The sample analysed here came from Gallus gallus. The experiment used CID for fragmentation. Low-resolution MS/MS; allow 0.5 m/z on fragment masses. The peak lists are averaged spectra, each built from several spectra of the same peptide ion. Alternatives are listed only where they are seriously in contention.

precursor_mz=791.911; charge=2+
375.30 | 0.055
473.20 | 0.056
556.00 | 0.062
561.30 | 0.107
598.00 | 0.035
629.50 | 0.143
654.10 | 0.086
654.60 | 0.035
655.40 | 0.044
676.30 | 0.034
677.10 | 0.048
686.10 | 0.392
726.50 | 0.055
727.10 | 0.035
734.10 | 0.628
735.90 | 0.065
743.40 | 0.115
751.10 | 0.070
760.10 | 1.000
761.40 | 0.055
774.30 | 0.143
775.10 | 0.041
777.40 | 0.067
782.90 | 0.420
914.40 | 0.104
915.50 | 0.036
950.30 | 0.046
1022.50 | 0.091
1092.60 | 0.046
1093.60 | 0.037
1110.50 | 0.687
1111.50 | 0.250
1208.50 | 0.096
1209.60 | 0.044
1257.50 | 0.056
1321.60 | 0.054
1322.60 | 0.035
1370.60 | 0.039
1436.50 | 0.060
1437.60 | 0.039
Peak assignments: 375.30 is y3 | 561.30 is y5 | 629.50 is y11^2 | 676.30 is y6 | 686.10 is y12^2 | 777.40 is y7 | 782.90 is precursor-H2O^2 | 914.40 is y8 | 915.50 is y8 M+1 | 1022.50 is b9 | 1092.60 is y10-H2O | 1110.50 is y10 | 1111.50 is y10 M+1 | 1208.50 is b11 | 1209.60 is b11 M+1 | 1257.50 is y11 | 1321.60 is b12 | 1322.60 is b12 M+1 | 1370.60 is y12
Top candidate: IVLM[Oxidation]PVHTDADIDK - almost certain, 99%
Modified residues: oxidation on M4 | Chemical formula: C69H115N17O23S | Calculated monoisotopic mass: 1581.8072 Da | Explained intensity: 50% | Cleavages seen: 9 of 13 | Protein's organism: Gallus gallus